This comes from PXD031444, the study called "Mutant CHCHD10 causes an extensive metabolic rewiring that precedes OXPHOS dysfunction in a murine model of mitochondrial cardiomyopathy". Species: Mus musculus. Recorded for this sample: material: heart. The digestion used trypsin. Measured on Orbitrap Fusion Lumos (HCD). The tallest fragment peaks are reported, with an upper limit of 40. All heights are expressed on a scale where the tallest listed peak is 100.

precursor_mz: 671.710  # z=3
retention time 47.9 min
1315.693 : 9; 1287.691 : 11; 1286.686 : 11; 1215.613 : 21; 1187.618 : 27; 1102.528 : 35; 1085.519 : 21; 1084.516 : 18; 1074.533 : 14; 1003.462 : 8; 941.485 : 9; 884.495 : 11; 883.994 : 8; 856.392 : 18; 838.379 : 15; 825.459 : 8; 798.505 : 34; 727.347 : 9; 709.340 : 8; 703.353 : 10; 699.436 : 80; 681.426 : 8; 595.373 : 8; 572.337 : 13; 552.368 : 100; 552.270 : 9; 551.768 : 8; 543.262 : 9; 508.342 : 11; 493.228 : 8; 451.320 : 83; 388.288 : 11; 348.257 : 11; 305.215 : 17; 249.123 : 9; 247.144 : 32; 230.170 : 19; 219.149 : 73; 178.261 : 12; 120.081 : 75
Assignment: VFEGNRPTNSIVFTK(+304.21)
Match confidence: firm
Formula: C85[13C]7H146N22[15N]2O26
Theoretical neutral mass: 2012.1016 Da
Intensity explained: 77%
Bond coverage: 7 of 14
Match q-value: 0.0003
Source protein: Glucose-6-phosphate isomerase (Gpi, P06745)
Location: 467-481
Species: Mus musculus
Neutral mass: 2012.108 Da
Ions assigned:
mz,ion
120.08,F immonium
219.15,a2
247.14,b2
249.12,internal FT
305.22,tag ion
451.32,y1
551.77,b10²⁺
552.27,b10²⁺ isotope
552.37,y2
681.43,y3-H2O
699.44,y3
703.35,b6
798.51,y4
883.99,y13²⁺
884.50,y13²⁺ isotope
1074.53,a10
1084.52,b10-H2O
1085.52,b10-H2O isotope
1102.53,b10
1187.62,a11
1215.61,b11